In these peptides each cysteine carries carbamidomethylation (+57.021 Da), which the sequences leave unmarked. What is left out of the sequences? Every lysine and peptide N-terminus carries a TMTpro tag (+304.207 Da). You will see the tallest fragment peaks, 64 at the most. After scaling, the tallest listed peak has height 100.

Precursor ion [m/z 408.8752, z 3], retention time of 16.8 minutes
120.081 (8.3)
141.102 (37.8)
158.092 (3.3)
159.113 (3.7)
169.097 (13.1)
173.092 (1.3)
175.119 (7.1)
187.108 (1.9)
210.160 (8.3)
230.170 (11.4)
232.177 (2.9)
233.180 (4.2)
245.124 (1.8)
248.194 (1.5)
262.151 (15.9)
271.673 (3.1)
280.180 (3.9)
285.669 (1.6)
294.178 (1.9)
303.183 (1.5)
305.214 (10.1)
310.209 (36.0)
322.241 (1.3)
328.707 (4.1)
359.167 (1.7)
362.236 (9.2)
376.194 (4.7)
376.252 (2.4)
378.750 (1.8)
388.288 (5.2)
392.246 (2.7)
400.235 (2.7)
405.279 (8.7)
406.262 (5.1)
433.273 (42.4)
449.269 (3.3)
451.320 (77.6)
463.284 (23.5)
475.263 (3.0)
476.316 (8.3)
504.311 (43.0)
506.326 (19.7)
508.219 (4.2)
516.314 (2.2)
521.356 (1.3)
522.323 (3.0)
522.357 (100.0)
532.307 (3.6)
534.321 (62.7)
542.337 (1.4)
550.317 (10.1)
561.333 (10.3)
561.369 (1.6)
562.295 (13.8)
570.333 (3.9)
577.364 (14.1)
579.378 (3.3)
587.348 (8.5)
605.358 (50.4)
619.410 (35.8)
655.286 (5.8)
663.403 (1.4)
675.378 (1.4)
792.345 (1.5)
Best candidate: QHFMDSR
Confidence: 0.90
Molecular formula: C46[13C]7H82N14[15N]2O15S | Theoretical neutral mass: 1223.6042 Da | Mass error: -0.3 ppm | Intensity explained: 15% | Cleavages seen: 5 of 6 | Protein: Mitochondrial Rho GTPase 1 (Rhot1, Q8BG51) | Protein positions: 526-532 | Taxon: Mus musculus | Neutral mass: 1223.604 Da | Order taken from the database: M4-D5
Marked peaks: immonium F = 120.081, y(1)-NH3 = 158.092, y(1) = 175.119, y(2)-NH3 = 245.124, y(2) = 262.151, b(2)++ = 285.669, intact tag = 305.214, y(3)-H2O = 359.167, a(1) = 405.279, b(1) = 433.273, y(4) = 508.219, a(2) = 542.337, b(2) = 570.333, y(5) = 655.286, y(6) = 792.345

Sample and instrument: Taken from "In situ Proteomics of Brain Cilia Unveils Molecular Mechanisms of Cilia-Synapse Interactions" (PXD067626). Organism: Mus musculus. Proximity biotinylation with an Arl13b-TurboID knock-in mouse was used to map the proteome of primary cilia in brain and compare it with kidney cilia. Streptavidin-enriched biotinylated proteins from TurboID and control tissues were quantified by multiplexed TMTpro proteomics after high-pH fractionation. The sample: extract: streptavidin-enriched biotinylated proteins; fraction: fraction 6. Proteins were subjected to digestion with trypsin. Acquired with HCD fragmentation.